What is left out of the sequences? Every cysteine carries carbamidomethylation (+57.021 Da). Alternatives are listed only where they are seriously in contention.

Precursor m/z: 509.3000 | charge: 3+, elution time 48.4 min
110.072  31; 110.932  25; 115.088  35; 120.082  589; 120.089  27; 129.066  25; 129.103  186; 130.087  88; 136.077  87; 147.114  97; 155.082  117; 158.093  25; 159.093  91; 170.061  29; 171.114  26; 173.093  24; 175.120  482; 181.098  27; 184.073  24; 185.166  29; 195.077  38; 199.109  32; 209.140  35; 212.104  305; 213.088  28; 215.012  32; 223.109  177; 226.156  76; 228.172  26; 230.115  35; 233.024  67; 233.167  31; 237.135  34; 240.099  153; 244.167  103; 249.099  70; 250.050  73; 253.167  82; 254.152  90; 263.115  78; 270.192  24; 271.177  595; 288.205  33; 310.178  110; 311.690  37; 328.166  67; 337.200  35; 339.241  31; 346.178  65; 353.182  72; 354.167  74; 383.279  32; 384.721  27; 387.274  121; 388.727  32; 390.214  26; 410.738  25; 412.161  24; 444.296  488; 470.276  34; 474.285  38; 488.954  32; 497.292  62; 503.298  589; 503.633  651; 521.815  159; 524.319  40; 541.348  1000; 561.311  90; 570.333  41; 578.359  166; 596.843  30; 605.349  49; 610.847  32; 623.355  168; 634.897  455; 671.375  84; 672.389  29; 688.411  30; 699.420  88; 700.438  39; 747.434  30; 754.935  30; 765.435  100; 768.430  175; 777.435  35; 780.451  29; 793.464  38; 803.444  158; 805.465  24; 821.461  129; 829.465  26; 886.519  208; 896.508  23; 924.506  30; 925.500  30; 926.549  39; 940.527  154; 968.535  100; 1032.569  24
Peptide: QELLRPTFPGVIR (good)
Mods: none | Molecular formula: C70H116N20O18 | Monoisotopic mass: 1524.8776 Da | Precursor mass error: +0.3 ppm | Cleavages seen: 11 of 12 | Neutral mass: 1524.878 Da | Residues the ladder does not order: P6-T7
Peaks accounted for: imm. F 120.082, PG internal 155.082, y(1)-NH3 158.093, PT-CO internal 171.114, y(1) 175.120, PT-H2O internal 181.098, PT internal 199.109, a(2) 230.115, b(2)-H2O 240.099, PGV internal 254.152, y(2)-H2O 270.192, y(5) 2+ 271.177, y(2) 288.205, b(5)-H2O 2+ 311.690, PTF-H2O internal 328.166, PTF internal 346.178, b(3)-H2O 353.182, b(3)-NH3 354.167, LLR internal 383.279, y(3) 387.274, b(7)-H2O 2+ 410.738, y(4) 444.296, precursor-H2O 3+ 503.298, precursor-H2O 3+ 13C 503.633, y(9) 2+ 521.815, y(5)-NH3 524.319, y(5) 541.348, b(10)-H2O 2+ 561.311, y(10) 2+ 578.359, b(11)-H2O 2+ 610.847, b(5)-NH3 623.355, y(11) 2+ 634.897, y(6) 688.411, y(12) 2+ 699.420, b(7)-NH3 821.461, y(8) 886.519

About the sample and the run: The sample was prepared from Homo sapiens. Fragmentation | HCD.